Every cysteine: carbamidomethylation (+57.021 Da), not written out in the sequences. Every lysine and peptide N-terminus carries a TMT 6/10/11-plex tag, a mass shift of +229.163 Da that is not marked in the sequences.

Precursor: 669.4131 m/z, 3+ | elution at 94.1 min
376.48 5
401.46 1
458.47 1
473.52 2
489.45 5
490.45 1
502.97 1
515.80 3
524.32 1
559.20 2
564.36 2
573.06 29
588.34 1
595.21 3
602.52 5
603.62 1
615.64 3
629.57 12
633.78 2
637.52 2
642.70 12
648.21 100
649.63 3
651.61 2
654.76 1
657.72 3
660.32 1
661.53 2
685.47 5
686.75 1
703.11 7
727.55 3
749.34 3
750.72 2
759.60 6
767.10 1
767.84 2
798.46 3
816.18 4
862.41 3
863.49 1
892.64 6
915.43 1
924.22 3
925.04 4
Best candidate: KTLNNDIM[Oxidation]LIK 99%
Monoisotopic mass: 2005.2214 Da
Mass error: -2.0 ppm
Matched intensity: 26%
Bond coverage: 5 of 10
Labelled peaks:
m/z 573.06: b6++
m/z 629.57: b7++
m/z 703.11: b8++
m/z 759.60: b9++
m/z 376.48: y1
m/z 602.52: y3
m/z 816.18: b10++
m/z 603.62: y3 isotope

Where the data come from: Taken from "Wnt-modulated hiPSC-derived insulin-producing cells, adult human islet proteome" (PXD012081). Material from Homo sapiens was analysed. Digestion: trypsin. Precursors were fragmented using CID; instrument: Orbitrap Fusion. Fragment tolerance: 0.5 m/z.